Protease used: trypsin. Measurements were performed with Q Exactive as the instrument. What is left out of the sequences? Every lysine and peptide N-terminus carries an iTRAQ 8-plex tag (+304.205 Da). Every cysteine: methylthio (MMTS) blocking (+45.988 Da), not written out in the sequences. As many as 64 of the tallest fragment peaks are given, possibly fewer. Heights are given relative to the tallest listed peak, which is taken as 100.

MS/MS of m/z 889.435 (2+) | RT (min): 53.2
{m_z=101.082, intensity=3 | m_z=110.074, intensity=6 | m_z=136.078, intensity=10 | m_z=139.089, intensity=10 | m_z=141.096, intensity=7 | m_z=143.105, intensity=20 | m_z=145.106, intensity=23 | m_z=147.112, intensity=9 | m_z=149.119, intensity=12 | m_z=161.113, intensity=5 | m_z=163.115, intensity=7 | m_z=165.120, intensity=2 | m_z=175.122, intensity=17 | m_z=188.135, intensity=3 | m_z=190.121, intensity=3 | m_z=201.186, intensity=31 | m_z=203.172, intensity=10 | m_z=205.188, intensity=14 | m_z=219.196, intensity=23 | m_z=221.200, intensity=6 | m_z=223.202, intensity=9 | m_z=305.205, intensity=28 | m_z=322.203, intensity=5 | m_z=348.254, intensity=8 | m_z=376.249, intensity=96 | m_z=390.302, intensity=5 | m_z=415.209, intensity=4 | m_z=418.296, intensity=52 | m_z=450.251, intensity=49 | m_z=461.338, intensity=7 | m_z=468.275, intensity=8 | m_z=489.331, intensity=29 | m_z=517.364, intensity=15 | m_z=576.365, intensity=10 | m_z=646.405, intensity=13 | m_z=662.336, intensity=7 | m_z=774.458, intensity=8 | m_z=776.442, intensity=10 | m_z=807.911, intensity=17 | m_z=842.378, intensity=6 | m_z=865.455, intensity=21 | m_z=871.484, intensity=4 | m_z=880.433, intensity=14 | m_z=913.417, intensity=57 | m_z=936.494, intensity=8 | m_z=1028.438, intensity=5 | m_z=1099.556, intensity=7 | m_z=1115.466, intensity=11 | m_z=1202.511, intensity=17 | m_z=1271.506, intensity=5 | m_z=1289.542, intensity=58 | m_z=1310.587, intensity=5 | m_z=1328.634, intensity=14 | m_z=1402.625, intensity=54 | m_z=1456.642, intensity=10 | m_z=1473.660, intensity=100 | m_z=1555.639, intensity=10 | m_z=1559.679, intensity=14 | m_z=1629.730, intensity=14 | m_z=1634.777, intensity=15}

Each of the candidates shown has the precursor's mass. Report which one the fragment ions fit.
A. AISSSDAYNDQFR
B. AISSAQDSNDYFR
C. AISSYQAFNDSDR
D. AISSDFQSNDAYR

AISSSDAYNDQFR, option A. The b and y ion matches total 16 for A, 8 for B, 8 for C and 8 for D.

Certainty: confident
Matched peaks: imm(Y) (136.078) | y1 (175.122) | a1 (348.254) | b1 (376.249) | y3 (450.251) | a2 (461.338) | b2 (489.331) | b3 (576.365) | y6 (842.378) | b6 (865.455) | parent-18(2+) (880.433) | y7 (913.417) | b7 (936.494) | y8 (1028.438) | b8 (1099.556) | y9 (1115.466) | y10 (1202.511) | y11-18 (1271.506) | y11 (1289.542) | b10 (1328.634) | y12 (1402.625)